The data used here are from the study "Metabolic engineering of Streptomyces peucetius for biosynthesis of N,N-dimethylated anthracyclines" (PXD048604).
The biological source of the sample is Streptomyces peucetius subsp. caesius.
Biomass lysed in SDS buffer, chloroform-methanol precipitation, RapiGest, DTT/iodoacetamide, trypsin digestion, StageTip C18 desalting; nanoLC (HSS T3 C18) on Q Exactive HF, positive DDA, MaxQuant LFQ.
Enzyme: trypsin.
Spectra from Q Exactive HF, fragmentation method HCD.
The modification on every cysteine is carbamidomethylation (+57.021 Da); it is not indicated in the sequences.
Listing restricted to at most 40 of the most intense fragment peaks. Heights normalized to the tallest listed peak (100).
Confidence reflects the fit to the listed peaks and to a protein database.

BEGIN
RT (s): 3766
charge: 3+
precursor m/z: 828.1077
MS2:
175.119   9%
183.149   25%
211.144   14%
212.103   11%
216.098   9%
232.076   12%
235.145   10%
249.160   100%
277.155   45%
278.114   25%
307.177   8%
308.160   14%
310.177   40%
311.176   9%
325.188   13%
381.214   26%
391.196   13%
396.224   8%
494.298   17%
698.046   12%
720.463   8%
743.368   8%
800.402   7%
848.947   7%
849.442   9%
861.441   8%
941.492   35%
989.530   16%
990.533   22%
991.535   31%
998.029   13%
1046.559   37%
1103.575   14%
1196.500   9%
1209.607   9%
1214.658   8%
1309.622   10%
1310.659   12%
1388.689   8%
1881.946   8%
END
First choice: IYNPLGQQYEAVDRDLLLAYK
Match confidence: 0.90
Monoisotopic mass: 2481.2904 Da
Precursor mass error: +4.4 ppm
Intensity explained: 69%
Bond coverage: 9 of 20
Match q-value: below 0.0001
Order taken from the database: I1-Y2, G6-Q7, Q8-D15, Y20-K21
Ions assigned: y(2) +YK (310.177); y(3) +A (381.214); y(4) +L (494.298); y(6) +LL (720.463); y(14)²⁺ (848.947); y(16) +GQ (1881.946); y(16)²⁺ (941.492); y(17)²⁺ +L (998.029); y(18)²⁺ +P (1046.559); y(19)²⁺ +N (1103.575); b(2) +IY (277.155); b(3) +N (391.196); y(17)-NH3²⁺ (989.530); a(2) (249.160); internal PL-CO (183.149); internal PL (211.144); internal NP (212.103); internal YN (278.114); internal NPL (325.188); internal PLGQ (396.224); y(14)²⁺+i (849.442)